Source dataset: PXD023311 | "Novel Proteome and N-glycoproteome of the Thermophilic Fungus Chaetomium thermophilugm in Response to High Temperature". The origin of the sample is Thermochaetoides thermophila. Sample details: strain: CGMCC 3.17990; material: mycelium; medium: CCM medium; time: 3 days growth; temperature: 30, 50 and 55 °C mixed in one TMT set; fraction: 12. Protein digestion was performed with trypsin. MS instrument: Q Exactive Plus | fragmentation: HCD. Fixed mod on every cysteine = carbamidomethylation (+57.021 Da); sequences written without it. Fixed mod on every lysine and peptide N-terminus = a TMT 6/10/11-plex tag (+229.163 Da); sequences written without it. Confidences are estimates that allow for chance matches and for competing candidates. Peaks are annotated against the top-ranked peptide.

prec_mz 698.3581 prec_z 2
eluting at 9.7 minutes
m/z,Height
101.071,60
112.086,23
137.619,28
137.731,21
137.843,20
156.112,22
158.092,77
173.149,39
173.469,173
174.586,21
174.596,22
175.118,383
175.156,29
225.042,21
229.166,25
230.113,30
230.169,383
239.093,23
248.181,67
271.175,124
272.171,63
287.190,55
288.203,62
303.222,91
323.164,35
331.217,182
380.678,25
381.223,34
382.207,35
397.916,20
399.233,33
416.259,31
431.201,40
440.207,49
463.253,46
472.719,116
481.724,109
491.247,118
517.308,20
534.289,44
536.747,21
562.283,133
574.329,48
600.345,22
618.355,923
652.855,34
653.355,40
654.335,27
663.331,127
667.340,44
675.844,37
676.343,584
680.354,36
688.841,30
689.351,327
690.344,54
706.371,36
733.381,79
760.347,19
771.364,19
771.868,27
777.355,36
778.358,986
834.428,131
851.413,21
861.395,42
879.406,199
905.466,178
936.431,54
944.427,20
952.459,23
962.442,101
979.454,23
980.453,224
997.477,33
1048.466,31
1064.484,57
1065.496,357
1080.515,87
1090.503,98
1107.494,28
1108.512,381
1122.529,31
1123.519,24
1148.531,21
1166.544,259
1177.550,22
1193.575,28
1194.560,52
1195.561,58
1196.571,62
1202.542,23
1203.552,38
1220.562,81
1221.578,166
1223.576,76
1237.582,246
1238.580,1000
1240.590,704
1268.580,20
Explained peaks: immonium Q = 101.071, immonium R-NH3 = 112.086, y1-NH3 = 158.092, y1 = 175.118, internal TQ = 230.113, intact tag = 230.169, y2-NH3 = 271.175, y2 = 288.203, a1 = 303.222, b1 = 331.217, y3-NH3 = 399.233, y3 = 416.259, a2 = 463.253, b2 = 491.247, y4 = 517.308, a3 = 534.289, b3 = 562.283, y5-H2O = 600.345, y5 = 618.355, b4 = 663.331, prec-H2O 2+ = 689.351, y6 = 733.381, b5-H2O = 760.347, b5 = 778.358, y7 = 834.428, a6 = 851.413, b6-H2O = 861.395, b6 = 879.406, y8 = 905.466, a7 = 952.459, b7-H2O = 962.442, b7 = 980.453, y9-NH3 = 1048.466, y9 = 1065.496, a8 = 1080.515, b8-H2O = 1090.503, b8 = 1108.512
Matches:
  TCATDTTQIR, probability 0.99
Elemental formula: C53[13C]4H99N16[15N]O21S
Calculated mass: 1394.7027 Da
Mass error: -0.7 ppm
Matched intensity: 54%
Organism: Chaetomium thermophilum
Specificity: one end was not made by the enzyme
Residues the ladder does not order: none